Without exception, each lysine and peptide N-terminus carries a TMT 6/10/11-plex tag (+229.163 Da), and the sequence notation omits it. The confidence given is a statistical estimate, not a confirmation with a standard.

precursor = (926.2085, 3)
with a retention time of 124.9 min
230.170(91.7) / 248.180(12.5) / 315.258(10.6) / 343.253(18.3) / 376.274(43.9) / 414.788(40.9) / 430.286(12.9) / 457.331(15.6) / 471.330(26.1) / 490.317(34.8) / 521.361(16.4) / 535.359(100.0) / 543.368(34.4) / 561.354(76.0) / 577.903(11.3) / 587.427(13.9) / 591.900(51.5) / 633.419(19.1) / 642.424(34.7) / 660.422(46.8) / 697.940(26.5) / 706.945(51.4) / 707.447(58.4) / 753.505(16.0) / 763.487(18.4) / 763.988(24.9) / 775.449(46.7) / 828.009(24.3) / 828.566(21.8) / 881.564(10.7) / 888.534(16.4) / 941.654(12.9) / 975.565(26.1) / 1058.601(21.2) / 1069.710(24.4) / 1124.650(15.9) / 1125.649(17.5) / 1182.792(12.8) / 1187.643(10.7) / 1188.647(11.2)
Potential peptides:
1. KLQIQITELEM[Oxidation]SLDVANK | 99%
Modifications: oxidation on M11 | Formula: C114[13C]12H217N26[15N]3O37S | Mass error: +0.4 ppm | Backbone bonds with an ion: 16 of 17 | From protein: Paramyosin, long form (Prm, P35415) | Stretches of unproven order: L2-Q3
Explained peaks:
535.36	b5++
230.17	tag ion
561.35	y3
707.45	b8++ isotope
591.90	b6++
706.95	b8++
660.42	y4
775.45	y5
376.27	y1
414.79	b3++
490.32	y2
642.42	b7++
697.94	b8-H2O++
471.33	b4++
975.57	y7
763.99	b9++ isotope
1069.71	b5
828.01	b10++
828.57	b3
1058.60	y8-CH4SO
633.42	b7-H2O++
763.49	b9++
888.53	y6
587.43	b1
941.65	b4
1182.79	b6
1188.65	y9-CH4SO isotope
1187.64	y9-CH4SO

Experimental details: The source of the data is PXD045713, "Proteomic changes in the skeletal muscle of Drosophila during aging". This sample is of Drosophila melanogaster origin. Sample details: run type: fraction series; strain: w1118; material: thorax (skeletal muscle), male; mixed conditions: age 1 week and 8 weeks; fraction: 2. The sample was digested using trypsin. Mass spectrometer Orbitrap Fusion, fragmentation HCD.